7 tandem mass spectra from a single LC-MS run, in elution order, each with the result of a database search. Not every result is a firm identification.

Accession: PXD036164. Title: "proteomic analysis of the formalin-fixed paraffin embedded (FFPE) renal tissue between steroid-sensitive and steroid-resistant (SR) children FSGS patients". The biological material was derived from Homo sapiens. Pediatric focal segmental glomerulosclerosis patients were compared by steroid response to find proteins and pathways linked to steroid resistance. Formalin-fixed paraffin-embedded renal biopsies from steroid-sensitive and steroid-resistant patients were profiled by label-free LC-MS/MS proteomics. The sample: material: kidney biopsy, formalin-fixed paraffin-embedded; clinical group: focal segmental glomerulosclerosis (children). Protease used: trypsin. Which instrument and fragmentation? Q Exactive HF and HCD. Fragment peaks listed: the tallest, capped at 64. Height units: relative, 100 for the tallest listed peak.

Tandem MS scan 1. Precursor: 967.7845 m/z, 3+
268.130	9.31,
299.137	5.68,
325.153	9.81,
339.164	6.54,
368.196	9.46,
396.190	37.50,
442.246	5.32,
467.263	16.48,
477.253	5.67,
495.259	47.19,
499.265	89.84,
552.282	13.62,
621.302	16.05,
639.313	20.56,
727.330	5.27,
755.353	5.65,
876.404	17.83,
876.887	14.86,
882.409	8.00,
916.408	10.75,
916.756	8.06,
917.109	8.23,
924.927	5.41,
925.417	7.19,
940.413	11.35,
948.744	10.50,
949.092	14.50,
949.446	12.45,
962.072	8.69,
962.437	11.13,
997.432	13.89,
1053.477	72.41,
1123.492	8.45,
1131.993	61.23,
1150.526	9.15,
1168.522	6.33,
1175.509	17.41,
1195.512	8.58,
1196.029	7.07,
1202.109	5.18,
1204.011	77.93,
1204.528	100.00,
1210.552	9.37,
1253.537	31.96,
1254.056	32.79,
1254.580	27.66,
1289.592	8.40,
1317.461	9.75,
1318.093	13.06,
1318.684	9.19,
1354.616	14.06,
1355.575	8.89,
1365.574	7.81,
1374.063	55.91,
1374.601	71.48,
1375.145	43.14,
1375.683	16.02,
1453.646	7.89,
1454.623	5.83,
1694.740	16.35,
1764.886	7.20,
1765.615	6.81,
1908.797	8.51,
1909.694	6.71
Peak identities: {"442.246": "y4", "499.265": "y5 +G", "882.409": "y9", "1053.477": "y11 +GN", "876.404": "y18++", "940.413": "y20++ +GA", "997.432": "y21++ +N", "268.130": "b3 +GPP[+15.9949]", "325.153": "b4 +G", "396.190": "b5 +A", "495.259": "b6 +V", "552.282": "b7 +G", "639.313": "b8 +S", "924.927": "b21++", "299.137": "y6-NH3++", "1123.492": "y24-NH3++", "1195.512": "y26-NH3++", "477.253": "b6-H2O", "621.302": "b8-H2O", "916.408": "b21-NH3++", "368.196": "a5", "467.263": "a6"}
Candidate: GPP[+15.9949]GAVGSP[+15.9949]GVNGAP[+15.9949]GEAGRDGNPGNDGPP[+15.9949]GR (less likely, 35%)

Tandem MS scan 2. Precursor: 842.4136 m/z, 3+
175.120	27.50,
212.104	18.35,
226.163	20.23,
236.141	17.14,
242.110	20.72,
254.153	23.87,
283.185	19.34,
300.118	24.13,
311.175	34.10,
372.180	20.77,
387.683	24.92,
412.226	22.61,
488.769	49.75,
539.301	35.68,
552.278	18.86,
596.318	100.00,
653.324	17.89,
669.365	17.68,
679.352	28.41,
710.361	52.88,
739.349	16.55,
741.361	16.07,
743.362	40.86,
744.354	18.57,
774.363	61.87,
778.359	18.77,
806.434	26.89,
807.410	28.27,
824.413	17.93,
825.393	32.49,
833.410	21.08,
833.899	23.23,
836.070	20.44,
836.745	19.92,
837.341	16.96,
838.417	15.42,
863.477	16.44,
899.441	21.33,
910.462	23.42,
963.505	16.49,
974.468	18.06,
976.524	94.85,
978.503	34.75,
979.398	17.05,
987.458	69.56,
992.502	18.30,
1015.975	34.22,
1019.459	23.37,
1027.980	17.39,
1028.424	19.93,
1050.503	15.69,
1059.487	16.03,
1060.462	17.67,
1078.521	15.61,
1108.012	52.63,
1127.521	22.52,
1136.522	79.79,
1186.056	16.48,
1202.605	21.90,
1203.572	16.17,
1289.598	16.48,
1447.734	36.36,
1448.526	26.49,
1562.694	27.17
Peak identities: none made
Candidate: unidentified

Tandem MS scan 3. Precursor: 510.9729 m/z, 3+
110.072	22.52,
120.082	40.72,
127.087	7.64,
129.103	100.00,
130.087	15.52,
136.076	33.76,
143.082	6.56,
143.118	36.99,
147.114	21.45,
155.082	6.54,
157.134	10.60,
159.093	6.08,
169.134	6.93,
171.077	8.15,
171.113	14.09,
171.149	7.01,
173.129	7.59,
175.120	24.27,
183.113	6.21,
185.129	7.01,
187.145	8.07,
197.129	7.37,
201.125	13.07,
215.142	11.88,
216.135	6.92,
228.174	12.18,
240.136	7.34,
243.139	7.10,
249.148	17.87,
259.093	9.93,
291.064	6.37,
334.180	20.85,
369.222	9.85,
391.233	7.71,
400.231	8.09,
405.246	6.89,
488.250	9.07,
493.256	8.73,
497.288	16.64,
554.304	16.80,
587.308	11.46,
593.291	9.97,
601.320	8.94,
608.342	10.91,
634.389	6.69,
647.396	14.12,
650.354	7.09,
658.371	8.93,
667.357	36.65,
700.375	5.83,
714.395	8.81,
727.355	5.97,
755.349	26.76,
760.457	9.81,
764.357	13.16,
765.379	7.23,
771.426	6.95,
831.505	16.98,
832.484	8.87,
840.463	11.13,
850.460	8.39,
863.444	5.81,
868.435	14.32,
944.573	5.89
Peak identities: {"147.114": "y1 +K", "391.233": "y3 +PF", "647.396": "y5 +NK[+14.0157]", "760.457": "y6 +I", "831.505": "y7 +A", "216.135": "b2 +SK", "587.308": "b5 +EEI", "700.375": "b6 +L", "771.426": "b7 +A", "129.103": "y1-H2O", "130.087": "y1-NH3", "120.082": "imm. F"}
Candidate: SKEEILAINK[+14.0157]PFK (highly likely, 85%)
Protein: Cocaine esterase (CES2, O00748)
Residues: 296-308
Residues the ladder does not order: S1-K2, E3-I5, N9-K10, P11-F12

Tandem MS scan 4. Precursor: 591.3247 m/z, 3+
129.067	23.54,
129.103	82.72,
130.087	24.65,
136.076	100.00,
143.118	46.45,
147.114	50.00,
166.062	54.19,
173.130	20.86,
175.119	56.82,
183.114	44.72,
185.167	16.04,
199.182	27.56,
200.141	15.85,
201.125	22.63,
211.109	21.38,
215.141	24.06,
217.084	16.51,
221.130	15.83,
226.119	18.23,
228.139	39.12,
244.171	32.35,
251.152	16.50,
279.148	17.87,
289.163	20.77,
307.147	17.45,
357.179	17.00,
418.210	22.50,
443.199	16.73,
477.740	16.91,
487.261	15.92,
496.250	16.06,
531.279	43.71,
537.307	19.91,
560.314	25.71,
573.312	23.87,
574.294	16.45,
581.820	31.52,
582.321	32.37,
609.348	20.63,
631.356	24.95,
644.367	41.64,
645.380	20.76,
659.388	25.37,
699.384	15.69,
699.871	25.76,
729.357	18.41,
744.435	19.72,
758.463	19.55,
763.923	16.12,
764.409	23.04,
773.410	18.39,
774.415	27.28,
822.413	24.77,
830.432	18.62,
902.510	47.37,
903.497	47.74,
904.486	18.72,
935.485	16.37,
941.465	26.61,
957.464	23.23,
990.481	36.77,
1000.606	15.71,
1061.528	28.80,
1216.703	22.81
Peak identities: {"147.114": "y1 +K", "1000.606": "y8", "644.367": "y11++ +ASE", "357.179": "b3 +LNE", "129.103": "y1-H2O", "130.087": "y1-NH3", "699.384": "y12-H2O++", "699.871": "y12-NH3++", "764.409": "y13-NH3++", "211.109": "b2-NH3", "200.141": "a2"}
Candidate: LNEQASEEILK[+14.0157]VEQK (less likely, 20%); alternatively LNEQASEE[+14.0157]ILKVEQK (less likely, 10%); alternatively LNEQASEEILKVE[+14.0157]QK (less likely, 10%)

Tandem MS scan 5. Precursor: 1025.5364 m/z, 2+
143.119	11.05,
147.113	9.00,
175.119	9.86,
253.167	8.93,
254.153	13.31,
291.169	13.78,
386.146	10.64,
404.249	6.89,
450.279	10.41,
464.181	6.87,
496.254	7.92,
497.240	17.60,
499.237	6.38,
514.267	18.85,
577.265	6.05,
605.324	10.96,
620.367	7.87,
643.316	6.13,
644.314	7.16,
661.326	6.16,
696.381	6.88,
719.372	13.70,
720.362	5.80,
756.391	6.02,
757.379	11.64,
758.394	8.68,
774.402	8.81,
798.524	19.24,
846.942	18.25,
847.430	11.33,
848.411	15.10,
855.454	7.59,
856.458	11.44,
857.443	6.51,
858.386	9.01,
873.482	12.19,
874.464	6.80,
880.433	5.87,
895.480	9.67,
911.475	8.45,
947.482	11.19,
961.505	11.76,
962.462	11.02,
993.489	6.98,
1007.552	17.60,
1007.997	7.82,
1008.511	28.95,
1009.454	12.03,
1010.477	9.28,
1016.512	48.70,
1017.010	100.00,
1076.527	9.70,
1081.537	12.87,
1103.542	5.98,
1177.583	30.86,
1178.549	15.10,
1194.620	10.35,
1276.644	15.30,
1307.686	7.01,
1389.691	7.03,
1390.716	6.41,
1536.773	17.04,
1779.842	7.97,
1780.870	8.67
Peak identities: {"147.113": "y1 +K", "291.169": "y3 +GS", "404.249": "y4 +L", "605.324": "y7 +GGS", "719.372": "y8 +N", "848.411": "y9 +E", "947.482": "y10 +V", "1076.527": "y11 +E", "1177.583": "y12 +T", "1276.644": "y13 +V", "1536.773": "y15 +FL", "1779.842": "y18 +GAD", "961.505": "y19++ +K[+14.0157]", "514.267": "b5", "661.326": "b6 +F", "774.402": "b7 +L", "873.482": "b8 +V", "880.433": "b17++", "253.167": "b2-H2O", "254.153": "b2-NH3", "496.254": "b5-H2O", "497.240": "b5-NH3", "643.316": "b6-H2O", "644.314": "b6-NH3", "756.391": "b7-H2O", "757.379": "b7-NH3", "856.458": "b8-NH3", "1016.512": "p-H2O++", "1017.010": "p-NH3++"}
Candidate: QK[+14.0157]GADFLVTEVENGGSLGSK (highly likely, 90%)
Protein: Pyruvate kinase PKM (PKM, P14618)
Residues: 187-206
Residues the ladder does not order: G3-D5, G14-S16, G18-S19

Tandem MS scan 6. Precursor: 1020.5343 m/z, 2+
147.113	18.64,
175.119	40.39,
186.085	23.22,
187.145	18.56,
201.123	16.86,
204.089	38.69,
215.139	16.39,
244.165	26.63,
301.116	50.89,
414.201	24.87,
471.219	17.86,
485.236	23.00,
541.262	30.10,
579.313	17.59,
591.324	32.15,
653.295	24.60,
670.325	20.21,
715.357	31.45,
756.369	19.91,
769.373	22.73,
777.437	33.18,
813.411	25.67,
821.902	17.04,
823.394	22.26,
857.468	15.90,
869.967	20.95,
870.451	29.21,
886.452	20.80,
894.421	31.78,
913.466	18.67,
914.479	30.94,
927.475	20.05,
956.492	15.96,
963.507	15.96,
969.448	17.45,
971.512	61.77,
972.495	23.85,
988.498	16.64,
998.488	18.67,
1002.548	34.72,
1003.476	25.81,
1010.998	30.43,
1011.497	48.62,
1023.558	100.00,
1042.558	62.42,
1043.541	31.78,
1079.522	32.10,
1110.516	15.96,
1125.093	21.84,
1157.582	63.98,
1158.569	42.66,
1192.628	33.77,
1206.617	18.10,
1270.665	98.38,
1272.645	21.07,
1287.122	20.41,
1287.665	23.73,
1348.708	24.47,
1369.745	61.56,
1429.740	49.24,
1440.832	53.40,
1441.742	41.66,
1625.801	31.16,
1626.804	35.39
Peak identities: {"175.119": "y1 +R", "579.313": "y5", "823.394": "y7 +DE", "894.421": "y8 +A", "1192.628": "y10 +LK[+57.0215]", "1348.708": "y12 +GV", "1626.804": "y14 +DY", "913.466": "y16++ +AQ", "215.139": "b2 +TI", "187.145": "a2"}
Candidate: TIAQDYGVLK[+57.0215]ADEGISFR (about even, 40%)

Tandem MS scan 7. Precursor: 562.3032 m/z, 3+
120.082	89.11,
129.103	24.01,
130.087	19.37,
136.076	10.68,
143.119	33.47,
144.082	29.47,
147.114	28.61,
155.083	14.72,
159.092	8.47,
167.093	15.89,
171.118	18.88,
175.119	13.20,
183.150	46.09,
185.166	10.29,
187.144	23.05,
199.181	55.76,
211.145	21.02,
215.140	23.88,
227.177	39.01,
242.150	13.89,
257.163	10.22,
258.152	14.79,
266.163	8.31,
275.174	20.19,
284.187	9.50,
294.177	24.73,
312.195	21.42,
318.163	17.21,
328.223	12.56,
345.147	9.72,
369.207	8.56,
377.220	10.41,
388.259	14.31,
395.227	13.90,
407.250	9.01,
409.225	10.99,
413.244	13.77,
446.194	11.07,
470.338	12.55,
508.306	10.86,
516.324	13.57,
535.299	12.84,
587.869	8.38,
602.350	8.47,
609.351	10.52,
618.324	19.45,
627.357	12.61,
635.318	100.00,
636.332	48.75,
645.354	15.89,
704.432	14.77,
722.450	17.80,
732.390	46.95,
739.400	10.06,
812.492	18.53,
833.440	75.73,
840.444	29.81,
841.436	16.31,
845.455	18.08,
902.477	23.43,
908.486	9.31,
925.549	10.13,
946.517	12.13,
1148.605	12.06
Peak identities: {"175.119": "y1 +R", "409.225": "y3 +FS", "635.318": "y5 +PE", "318.163": "y5++", "845.455": "y7 +PI", "902.477": "y8 +G", "535.299": "b4", "840.444": "b7 +TFG", "167.093": "a1", "266.163": "a2", "120.082": "imm. F"}
Candidate: [+57.0215]-HVLQTFGPIPEFSR (less likely, 20%); alternatively H[+57.0215]VLQTFGPIPEFSR (less likely, 15%)